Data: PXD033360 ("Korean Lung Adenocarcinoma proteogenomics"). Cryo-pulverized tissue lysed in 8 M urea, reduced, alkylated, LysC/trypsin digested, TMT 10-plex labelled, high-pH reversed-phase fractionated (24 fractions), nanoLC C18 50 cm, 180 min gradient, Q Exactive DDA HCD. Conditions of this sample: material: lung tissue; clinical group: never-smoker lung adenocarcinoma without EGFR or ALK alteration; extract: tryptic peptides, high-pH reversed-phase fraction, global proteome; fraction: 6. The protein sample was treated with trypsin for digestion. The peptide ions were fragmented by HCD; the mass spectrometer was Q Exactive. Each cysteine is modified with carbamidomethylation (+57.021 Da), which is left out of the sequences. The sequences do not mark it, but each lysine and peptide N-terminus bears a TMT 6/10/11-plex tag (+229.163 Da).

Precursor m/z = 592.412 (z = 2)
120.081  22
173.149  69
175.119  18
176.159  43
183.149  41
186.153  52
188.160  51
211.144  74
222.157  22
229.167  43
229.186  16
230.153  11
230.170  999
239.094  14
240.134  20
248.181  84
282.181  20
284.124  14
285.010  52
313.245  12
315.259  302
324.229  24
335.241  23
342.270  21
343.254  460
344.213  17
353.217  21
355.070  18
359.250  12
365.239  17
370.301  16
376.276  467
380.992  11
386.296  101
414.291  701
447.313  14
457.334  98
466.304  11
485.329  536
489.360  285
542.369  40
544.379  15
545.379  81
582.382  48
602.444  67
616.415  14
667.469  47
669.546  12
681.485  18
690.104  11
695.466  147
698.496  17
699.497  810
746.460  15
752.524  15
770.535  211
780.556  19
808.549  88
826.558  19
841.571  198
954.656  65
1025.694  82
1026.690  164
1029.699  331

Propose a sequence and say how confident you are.
LAAPLLK, probability 0.99

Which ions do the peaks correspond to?
183.149 (internal PL-CO), 211.144 (internal PL), 230.170 (cleaved tag), 240.134 (internal AAP), 282.181 (internal APL), 315.259 (a1), 324.229 (internal PLL), 343.254 (b1), 353.217 (internal AAPL), 359.250 (y1-NH3), 376.276 (y1), 386.296 (a2), 414.291 (b2), 457.334 (a3), 485.329 (b3), 489.360 (y2), 582.382 (b4), 602.444 (y3), 667.469 (a5), 681.485 (y4-H2O), 695.466 (b5), 699.497 (y4), 770.535 (y5), 780.556 (a6), 808.549 (b6), 841.571 (y6)

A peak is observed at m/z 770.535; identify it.
m/z 770.535 corresponds to y5, i.e. the last 5 residues (APLLK), charge 1+.

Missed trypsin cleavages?
No, none.

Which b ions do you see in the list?
b1, b2, b3, b4, b5 and b6.